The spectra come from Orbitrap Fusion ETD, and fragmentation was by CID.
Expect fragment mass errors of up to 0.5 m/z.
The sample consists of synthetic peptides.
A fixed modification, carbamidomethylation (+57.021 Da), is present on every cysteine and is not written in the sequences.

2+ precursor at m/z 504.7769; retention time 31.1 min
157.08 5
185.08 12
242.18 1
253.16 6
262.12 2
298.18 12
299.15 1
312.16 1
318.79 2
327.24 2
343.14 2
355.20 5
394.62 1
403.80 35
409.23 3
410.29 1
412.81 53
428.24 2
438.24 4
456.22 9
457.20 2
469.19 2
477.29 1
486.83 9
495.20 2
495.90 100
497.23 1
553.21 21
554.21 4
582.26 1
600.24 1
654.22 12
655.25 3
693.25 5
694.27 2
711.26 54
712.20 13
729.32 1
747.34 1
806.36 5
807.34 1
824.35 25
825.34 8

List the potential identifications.
ALIGTGSFSR
Posterior probability: 99%

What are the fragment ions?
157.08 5 ?
185.08 12 b2
242.18 1 ?
253.16 6 ?
262.12 2 y2
298.18 12 b3
299.15 1 ?
312.16 1 ?
318.79 2 ?
327.24 2 ?
343.14 2 ?
355.20 5 b4
394.62 1 ?
403.80 35 y8-H2O 2+
409.23 3 y3
410.29 1 y3 isotope
412.81 53 y8 2+
428.24 2 a5
438.24 4 b5-H2O
456.22 9 b5
457.20 2 b5 isotope
469.19 2 ?
477.29 1 ?
486.83 9 ?
495.20 2 b6-H2O
495.90 100 precursor-H2O 2+
497.23 1 ?
553.21 21 y5
554.21 4 y5 isotope
582.26 1 ?
600.24 1 b7
654.22 12 y6
655.25 3 y6 isotope
693.25 5 y7-H2O
694.27 2 ?
711.26 54 y7
712.20 13 y7 isotope
729.32 1 ?
747.34 1 b8
806.36 5 ?
807.34 1 ?
824.35 25 y8
825.34 8 y8 isotope

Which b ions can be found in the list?
b2, b3, b4, b5, b7 and b8.